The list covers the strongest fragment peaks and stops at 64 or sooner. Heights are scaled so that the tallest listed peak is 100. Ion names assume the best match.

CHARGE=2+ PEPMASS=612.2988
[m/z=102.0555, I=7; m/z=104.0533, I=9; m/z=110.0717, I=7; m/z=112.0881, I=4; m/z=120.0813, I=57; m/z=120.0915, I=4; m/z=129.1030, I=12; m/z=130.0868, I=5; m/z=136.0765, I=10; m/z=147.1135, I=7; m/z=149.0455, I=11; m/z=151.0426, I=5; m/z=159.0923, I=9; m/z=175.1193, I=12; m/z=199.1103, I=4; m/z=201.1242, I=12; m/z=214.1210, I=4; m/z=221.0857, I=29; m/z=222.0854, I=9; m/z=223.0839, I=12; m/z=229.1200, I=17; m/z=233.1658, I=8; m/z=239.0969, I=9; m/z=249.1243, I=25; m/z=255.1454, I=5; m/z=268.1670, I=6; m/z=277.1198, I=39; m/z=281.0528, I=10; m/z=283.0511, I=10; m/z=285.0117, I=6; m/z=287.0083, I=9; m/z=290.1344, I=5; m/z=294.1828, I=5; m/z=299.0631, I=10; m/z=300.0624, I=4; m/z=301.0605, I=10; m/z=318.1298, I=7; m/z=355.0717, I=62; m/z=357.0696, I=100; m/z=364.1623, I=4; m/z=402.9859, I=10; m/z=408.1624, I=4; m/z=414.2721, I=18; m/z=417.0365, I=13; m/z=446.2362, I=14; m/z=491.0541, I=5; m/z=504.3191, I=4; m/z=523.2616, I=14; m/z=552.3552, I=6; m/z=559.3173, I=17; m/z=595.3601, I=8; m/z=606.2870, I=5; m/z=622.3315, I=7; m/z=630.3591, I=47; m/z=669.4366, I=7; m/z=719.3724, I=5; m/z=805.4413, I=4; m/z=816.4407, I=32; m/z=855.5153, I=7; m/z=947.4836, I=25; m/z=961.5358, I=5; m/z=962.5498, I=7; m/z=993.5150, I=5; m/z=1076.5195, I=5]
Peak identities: y1 +R (175.1193), y4 +SSP (446.2362), y5 +L (559.3173), y6 +A (630.3591), y7 +W (816.4407), y8 +M (947.4836), y9 +E (1076.5195), b2 +FE (277.1198), b3 +M (408.1624), y2-NH3 (255.1454), a2 (249.1243), imm. E (102.0555), imm. M (104.0533), imm. R-NH3 (112.0881), imm. F (120.0813), imm. W (159.0923)
Peptide: FEMWALSSPR
Certainty: 0.99
Modified residues: none
Calculated monoisotopic mass: 1222.5805 Da
Share of listed intensity explained: 37%
Order taken from the database: S7-P9

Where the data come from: The specimen is from Saccharomyces cerevisiae. Proteolytic enzyme: trypsin. For these spectra the fragmentation method was HCD.